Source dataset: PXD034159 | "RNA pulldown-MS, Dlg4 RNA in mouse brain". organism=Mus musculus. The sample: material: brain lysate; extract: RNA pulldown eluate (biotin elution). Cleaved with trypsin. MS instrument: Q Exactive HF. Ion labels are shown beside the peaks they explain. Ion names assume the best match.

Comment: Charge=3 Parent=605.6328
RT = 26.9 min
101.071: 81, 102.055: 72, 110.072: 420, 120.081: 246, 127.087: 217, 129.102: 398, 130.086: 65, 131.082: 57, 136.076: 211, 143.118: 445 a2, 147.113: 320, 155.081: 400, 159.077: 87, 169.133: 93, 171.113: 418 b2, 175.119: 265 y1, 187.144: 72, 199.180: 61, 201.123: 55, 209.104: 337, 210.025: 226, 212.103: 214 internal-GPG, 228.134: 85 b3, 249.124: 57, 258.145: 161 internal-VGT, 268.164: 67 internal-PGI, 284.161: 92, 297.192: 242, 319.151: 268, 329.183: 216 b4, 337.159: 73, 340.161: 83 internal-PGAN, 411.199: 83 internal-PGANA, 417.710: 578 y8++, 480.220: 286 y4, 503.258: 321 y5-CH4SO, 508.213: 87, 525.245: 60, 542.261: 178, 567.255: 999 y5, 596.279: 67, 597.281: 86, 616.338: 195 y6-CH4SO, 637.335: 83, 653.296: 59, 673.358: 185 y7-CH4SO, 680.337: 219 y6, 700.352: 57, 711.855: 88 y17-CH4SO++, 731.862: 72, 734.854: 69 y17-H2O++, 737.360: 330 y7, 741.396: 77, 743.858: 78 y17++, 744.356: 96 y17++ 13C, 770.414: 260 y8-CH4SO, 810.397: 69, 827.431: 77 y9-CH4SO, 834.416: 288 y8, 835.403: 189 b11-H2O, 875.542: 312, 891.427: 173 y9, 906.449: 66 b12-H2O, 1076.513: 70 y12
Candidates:
#1 AVGTPGANAGGAGPGISAM[Oxidation]SR 99%
Elemental formula: C73H123N25O27S | Monoisotopic mass: 1813.8741 Da | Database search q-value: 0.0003 | From protein: Protein PRRC2A (Prrc2a, Q7TSC1) | Taxon: Mus musculus | Neutral mass: 1813.877 Da